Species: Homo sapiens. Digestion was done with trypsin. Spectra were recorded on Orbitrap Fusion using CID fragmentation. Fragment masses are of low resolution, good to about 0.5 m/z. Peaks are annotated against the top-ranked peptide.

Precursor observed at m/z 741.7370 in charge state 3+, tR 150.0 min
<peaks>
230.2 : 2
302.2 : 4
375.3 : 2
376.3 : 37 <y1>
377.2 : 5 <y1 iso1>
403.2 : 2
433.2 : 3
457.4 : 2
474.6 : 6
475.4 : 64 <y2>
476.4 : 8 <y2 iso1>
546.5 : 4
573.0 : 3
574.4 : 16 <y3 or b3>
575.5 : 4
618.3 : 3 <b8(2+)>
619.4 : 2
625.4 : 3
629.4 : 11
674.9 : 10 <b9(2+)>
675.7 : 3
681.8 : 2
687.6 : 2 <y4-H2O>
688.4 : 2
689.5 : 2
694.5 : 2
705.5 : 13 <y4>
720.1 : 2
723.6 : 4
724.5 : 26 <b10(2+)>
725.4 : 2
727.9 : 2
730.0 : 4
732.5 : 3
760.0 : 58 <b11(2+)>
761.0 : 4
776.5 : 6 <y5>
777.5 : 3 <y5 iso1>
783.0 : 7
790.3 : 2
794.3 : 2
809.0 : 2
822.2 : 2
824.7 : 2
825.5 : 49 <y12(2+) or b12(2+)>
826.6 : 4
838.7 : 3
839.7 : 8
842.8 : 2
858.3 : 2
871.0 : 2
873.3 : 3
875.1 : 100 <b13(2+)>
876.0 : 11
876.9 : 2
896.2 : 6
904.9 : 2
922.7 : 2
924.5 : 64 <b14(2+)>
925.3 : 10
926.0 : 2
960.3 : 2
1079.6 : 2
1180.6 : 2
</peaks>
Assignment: [+229.1629]-TENC[+57.0215]IIDC[+57.0215]LVAMVVK[+229.1629] (99%)
Mods: a TMT 6/10/11-plex tag on the N-terminus, carbamidomethylation on C4, carbamidomethylation on C8 and a TMT 6/10/11-plex tag on K15
Molecular formula: C90[13C]8H169N21[15N]2O28S3
Monoisotopic mass: 2222.1879 Da
Matched intensity: 74%
Protein match: HEAT repeat-containing protein 1 (HEATR1, Q9H583)
Residues: 1892-1906
Organism: Homo sapiens
Precursor neutral mass: 2222.189 Da